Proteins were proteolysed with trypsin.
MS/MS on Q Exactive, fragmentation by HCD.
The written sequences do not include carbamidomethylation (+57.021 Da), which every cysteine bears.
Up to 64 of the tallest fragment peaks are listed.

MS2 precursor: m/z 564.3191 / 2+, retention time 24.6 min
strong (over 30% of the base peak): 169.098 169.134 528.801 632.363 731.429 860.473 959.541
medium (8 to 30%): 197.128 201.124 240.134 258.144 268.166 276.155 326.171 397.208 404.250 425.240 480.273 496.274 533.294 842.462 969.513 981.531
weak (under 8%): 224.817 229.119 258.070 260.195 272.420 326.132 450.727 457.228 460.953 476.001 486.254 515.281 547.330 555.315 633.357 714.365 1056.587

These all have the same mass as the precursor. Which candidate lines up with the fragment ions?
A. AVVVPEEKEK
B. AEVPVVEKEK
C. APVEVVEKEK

C. b and y ions that find a matching peak: 6 for A, 10 for B and 15 for C.

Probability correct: 99%
Peak identities: 169.10 -> b2; 169.13 -> int(PV-CO); 197.13 -> int(PV); 201.12 -> int(VE-CO); 229.12 -> int(VE); 258.14 -> y2-H2O; 268.17 -> b3; 276.16 -> y2; 326.17 -> int(PVE); 397.21 -> b4; 404.25 -> y3; 425.24 -> int(PVEV); 457.23 -> int(EVVE); 480.27 -> y8^2; 486.25 -> int(VEKE); 496.27 -> b5; 515.28 -> y4-H2O; 528.80 -> y9^2; 533.29 -> y4; 555.32 -> p-H2O^2; 632.36 -> y5; 731.43 -> y6; 842.46 -> y7-H2O; 860.47 -> y7; 959.54 -> y8; 981.53 -> b9; 1056.59 -> y9